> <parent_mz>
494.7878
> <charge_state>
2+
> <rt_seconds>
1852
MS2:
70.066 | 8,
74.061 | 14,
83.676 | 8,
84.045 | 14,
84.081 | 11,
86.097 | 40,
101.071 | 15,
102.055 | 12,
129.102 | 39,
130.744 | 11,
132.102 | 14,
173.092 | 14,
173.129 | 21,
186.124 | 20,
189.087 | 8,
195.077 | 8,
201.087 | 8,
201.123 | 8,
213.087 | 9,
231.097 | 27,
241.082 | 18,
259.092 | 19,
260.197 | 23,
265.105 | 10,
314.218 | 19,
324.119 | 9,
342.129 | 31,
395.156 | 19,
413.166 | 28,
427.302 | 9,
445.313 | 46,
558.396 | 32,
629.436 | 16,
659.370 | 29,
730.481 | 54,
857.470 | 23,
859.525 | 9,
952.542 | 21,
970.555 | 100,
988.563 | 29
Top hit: EETAIGKKI [0.99]
Modifications: none
Error: +1.0 ppm
Cleavages seen: 7 of 8
From protein: Splicing factor 3A subunit 1 (SF3A1, Q15459)
Neutral mass: 987.561 Da
Identified fragments:
mz,ion
74.061,immonium T
84.045,immonium E-H2O
84.081,immonium K-NH3
86.097,immonium L/I
102.055,a1
132.102,y1
173.092,internal TA
186.124,internal GK
231.097,a2
241.082,b2-H2O
259.092,b2
260.197,y2
314.218,internal GKK
342.129,b3-H2O
413.166,b4-H2O
427.302,y4-H2O
445.313,y4
558.396,y5
629.436,y6
730.481,y7
857.470,b8
859.525,y8
988.563,precursor

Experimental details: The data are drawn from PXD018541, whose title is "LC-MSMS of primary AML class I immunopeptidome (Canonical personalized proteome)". The sample is from Homo sapiens. Conditions of this sample: material: leukemic blasts; clinical group: acute myeloid leukemia; extract: MHC class I peptides. The experiment did not involve protease digestion of the sample. Note that the instrument was Q Exactive HF.